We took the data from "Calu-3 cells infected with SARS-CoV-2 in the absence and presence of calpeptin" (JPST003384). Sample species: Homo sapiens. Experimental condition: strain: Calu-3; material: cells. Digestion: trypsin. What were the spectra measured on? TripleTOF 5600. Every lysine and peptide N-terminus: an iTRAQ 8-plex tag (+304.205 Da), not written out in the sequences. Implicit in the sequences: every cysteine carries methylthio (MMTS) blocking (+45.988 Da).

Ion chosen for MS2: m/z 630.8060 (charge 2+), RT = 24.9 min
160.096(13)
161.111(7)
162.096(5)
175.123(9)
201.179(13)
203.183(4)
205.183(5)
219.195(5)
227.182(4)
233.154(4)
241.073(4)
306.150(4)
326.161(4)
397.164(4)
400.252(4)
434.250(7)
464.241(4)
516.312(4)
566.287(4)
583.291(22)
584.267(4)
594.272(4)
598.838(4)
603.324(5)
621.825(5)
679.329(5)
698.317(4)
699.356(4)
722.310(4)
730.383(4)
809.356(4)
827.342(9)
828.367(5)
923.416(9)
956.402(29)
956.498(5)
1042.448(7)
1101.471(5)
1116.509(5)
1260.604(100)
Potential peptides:
#1 EEDTSGYR (98%)
Monoisotopic mass: 1259.5937 Da
Matched intensity: 7%
Backbone bonds with an ion: 2 of 7
Protein's organism: Homo sapiens
Residues whose order the peaks leave open: E2-G6, Y7-R8
Annotated peaks: 434.250 = b1 | 827.342 = y7 | 923.416 = b6